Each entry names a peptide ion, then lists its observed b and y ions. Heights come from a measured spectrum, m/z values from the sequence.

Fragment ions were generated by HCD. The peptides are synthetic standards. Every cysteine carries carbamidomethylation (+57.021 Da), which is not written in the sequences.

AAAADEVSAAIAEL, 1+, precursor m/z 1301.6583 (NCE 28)
* 529.225	26 "b6"
* 628.294	48 "b7"
* 715.326	38 "b8"
* 786.363	67 "b9"
* 857.400	100 "b10"
* 970.484	43 "b11"
* 1041.521	20 "b12"

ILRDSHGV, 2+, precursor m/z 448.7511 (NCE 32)
* 118.086	20 "y1"
* 175.108	41 "y2"
* 227.175	8 "b2"
* 312.167	17 "y3"
* 335.667	2 "y6(2+)"
* 361.701	100 "b6(2+)"
* 383.277	9 "b3"
* 390.212	84 "b7(2+)"
* 392.209	15 "y7(2+)"
* 498.303	54 "b4"
* 514.226	7 "y5"
* 585.336	77 "b5"
* 670.327	26 "y6"
* 722.394	42 "b6"
* 779.416	10 "b7"
* 783.411	41 "y7"

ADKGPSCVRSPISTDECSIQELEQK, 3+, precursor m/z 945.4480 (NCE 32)
* 147.113	30 "y1"
* 187.071	8 "b2"
* 275.171	32 "y2"
* 315.166	10 "b3"
* 372.188	42 "b4"
* 404.214	17 "y3"
* 517.298	29 "y4"
* 634.824	12 "b12(2+)"
* 646.341	29 "y5"
* 678.340	13 "b13(2+)"
* 728.864	11 "b14(2+)"
* 774.399	35 "y6"
* 786.378	32 "b15(2+)"
* 850.899	21 "b16(2+)"
* 887.483	16 "y7"
* 930.914	14 "b17(2+)"
* 932.436	8 "y16(2+)"
* 971.473	9 "b9"
* 974.515	35 "y8"
* 1010.486	13 "y17(2+)"
* 1030.972	15 "b19(2+)"
* 1095.002	9 "b20(2+)"
* 1134.546	25 "y9"
* 1140.036	12 "y19(2+)"
* 1159.523	24 "b21(2+)"
* 1216.065	16 "b22(2+)"
* 1232.078	63 "y21(2+)"
* 1260.589	100 "y22(2+)"
* 1263.589	25 "y10"
* 1280.586	12 "b23(2+)"
* 1344.616	12 "b24(2+)"
* 1378.615	13 "y11"
* 1566.695	16 "y13"

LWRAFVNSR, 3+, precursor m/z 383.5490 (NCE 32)
* 159.092	12 "Imm-W"
* 175.119	14 "y1"
* 228.640	1 "b3(2+)"
* 262.151	8 "y2"
* 300.171	1 "b2"
* 376.194	30 "y3"
* 425.238	18 "y7(2+)"
* 456.272	5 "b3"
* 475.262	13 "y4"
* 518.278	100 "y8(2+)"
* 527.309	5 "b4"
* 622.331	6 "y5"
* 674.377	9 "b5"
* 693.368	15 "y6"

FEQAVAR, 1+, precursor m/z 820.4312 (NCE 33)
* 175.119	95 "y1"
* 246.156	16 "y2"
* 277.118	15 "b2"
* 405.177	78 "b3"
* 476.214	99 "b4"
* 544.320	100 "y5"
* 575.282	32 "b5"

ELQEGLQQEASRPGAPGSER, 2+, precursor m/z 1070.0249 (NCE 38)
* 175.119	51 "y1"
* 243.134	5 "b2"
* 304.162	6 "y2"
* 371.193	10 "b3"
* 391.194	2 "y3"
* 448.215	2 "y4"
* 500.235	2 "b4"
* 507.260	1 "y10(2+)"
* 542.778	19 "y11(2+)"
* 545.268	47 "y5"
* 557.257	9 "b5"
* 607.300	3 "y12(2+)"
* 616.305	10 "y6"
* 670.341	7 "b6"
* 671.329	5 "y13(2+)"
* 673.326	6 "y7"
* 735.358	7 "y14(2+)"
* 770.379	100 "y8"
* 791.900	7 "y15(2+)"
* 798.399	5 "b7"
* 820.411	58 "y16(2+)"
* 884.932	7 "y17(2+)"
* 926.480	2 "y9"
* 948.962	9 "y18(2+)"
* 1005.504	32 "y19(2+)"
* 1055.500	8 "b9"
* 1084.549	8 "y11"
* 1213.592	2 "y12"
* 1341.651	6 "y13"
* 1369.671	10 "b12"
* 1594.782	3 "b15"

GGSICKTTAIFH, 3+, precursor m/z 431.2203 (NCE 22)
* 115.050	8 "b2"
* 156.077	22 "y1"
* 202.082	7 "b3"
* 208.618	2 "y3(2+)"
* 244.137	4 "y4(2+)"
* 294.661	4 "y5(2+)"
* 303.145	16 "y2"
* 315.166	2 "b4"
* 345.184	2 "y6(2+)"
* 352.673	2 "b7(2+)"
* 403.197	2 "b8(2+)"
* 409.232	6 "y7(2+)"
* 416.229	19 "y3"
* 475.197	1 "b5"
* 487.266	37 "y4"
* 489.247	100 "y8(2+)"
* 545.789	35 "y9(2+)"
* 588.314	19 "y5"
* 589.305	44 "y10(2+)"
* 603.292	2 "b6"
* 617.816	2 "y11(2+)"
* 689.362	7 "y6"
* 704.340	3 "b7"
* 805.387	2 "b8"
* 817.457	2 "y7"
* 876.424	1 "b9"

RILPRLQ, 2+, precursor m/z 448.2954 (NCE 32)
* 147.076	58 "y1"
* 260.160	19 "y2"
* 318.719	100 "b5(2+)"
* 375.261	16 "b6(2+)"
* 383.277	82 "b3"
* 480.329	11 "b4"
* 513.314	64 "y4"
* 626.398	77 "y5"
* 739.482	73 "y6"